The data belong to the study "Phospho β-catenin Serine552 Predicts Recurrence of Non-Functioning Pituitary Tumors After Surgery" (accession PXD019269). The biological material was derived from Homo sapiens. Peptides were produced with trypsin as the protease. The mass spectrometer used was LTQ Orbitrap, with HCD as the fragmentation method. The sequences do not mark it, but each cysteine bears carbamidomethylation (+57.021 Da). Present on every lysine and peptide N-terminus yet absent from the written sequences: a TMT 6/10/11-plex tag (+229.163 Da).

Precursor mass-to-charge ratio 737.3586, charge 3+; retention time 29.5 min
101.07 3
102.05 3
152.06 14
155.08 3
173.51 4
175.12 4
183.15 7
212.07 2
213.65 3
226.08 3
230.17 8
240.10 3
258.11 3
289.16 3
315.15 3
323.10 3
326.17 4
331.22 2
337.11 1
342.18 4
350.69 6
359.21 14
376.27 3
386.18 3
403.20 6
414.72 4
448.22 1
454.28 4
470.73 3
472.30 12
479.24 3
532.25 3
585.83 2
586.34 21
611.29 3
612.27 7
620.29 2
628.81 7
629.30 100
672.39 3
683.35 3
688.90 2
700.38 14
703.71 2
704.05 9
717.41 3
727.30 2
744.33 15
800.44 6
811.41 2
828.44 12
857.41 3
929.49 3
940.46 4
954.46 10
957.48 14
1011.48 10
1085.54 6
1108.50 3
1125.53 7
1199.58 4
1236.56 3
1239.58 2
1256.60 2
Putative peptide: ELNNQEQNGPIDPENNR, 99%
PTMs: only the fixed ones
Chemical formula: C87[13C]4H145N28[15N]O35
Calculated mass: 2209.0562 Da
Cleavages seen: 16 of 16
Protein match: Telomerase-binding protein EST1A (SMG6, Q86US8)
Location: 100-116
Organism: Homo sapiens
Measured neutral mass: 2209.054 Da
Order not fixed by the main ion series: none
Assignments:
- 629.30: y5
- 586.34: b3
- 744.33: y6
- 957.48: b6
- 359.21: b1
- 700.38: b4
- 828.44: b5
- 472.30: b2
- 1011.48: y9
- 954.46: y8
- 230.17: tag ion
- 1125.53: y10
- 612.27: y5-NH3
- 403.20: y3
- 800.44: a5
- 1085.54: b7
- 454.28: b2-H2O
- 175.12: y1
- 940.46: b6-NH3
- 1199.58: b8
- 326.17: int PID
- 683.35: b4-NH3
- 1108.50: y10-NH3
- 240.10: int QE-H2O
- 611.29: y5-H2O
- 315.15: y5++
- 258.11: int QE
- 532.25: y4
- 289.16: y2
- 102.05: imm. E
- 857.41: y7
- 929.49: a6
- 101.07: imm. Q
- 155.08: int GP
- 1236.56: y11-NH3
- 672.39: a4
- 386.18: y3-NH3
- 727.30: y6-NH3
- 1256.60: b9
- 811.41: b5-NH3
- 1239.58: b9-NH3
- 331.22: a1